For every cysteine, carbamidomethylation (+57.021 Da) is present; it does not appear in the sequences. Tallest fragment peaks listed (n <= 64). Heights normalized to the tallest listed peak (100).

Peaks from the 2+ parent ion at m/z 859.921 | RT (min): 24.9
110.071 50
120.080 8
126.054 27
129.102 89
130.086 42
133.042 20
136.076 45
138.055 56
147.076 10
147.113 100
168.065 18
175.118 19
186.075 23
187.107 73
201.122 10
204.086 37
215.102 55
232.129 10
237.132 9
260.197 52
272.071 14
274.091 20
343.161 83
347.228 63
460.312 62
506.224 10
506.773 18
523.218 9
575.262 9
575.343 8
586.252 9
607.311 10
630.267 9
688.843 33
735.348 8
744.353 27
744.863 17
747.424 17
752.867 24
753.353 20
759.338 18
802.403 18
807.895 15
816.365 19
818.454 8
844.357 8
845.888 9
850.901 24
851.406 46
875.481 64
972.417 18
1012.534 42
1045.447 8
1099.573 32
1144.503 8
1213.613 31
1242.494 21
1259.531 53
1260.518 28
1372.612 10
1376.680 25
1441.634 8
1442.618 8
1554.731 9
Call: DVQYNSHGATADISLK - 99%
Modified residues: none | Elemental formula: C73H115N21O27 | Explained intensity: 74% | Backbone bonds with an ion: 14 of 15 | From protein: Maltase-glucoamylase (MGAM, O43451) | Protein's organism: Homo sapiens | Neutral mass: 1717.827 Da | Order not shown by the fragments: T10-A11
Ions assigned:
y1 +K	147.113
y2 +L	260.197
y3 +S	347.228
y4 +I	460.312
y5 +D	575.343
y7 +TA	747.424
y8 +A	818.454
y9 +G	875.481
y10 +H	1012.534
y10^2	506.773
y11 +S	1099.573
y12 +N	1213.613
y12^2	607.311
y13 +Y	1376.680
y13^2	688.843
y14^2 +Q	752.867
y15^2 +V	802.403
b2 +DV	215.102
b3 +Q	343.161
b4 +Y	506.224
b7 +NSH	844.357
b9 +GA	972.417
b11 +TA	1144.503
b12 +D	1259.531
b12^2	630.267
b13 +I	1372.612
y1-H2O	129.102
y1-NH3	130.086
y14-NH3^2	744.353
b12-NH3	1242.494
b14-H2O	1441.634
b14-NH3	1442.618
a2	187.107
a7	816.365
p-NH3^2	851.406
IS internal	201.122
Imm-H	110.071
Imm-Y	136.076

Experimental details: Sampled organism(s): Homo sapiens. The sample: material: urine; clinical group: healthy; extract: protein fraction (ultrafiltration retentate, digested); fraction: fraction 6; method: LC-MS/MS, Q Exactive. The fragmentation method was HCD.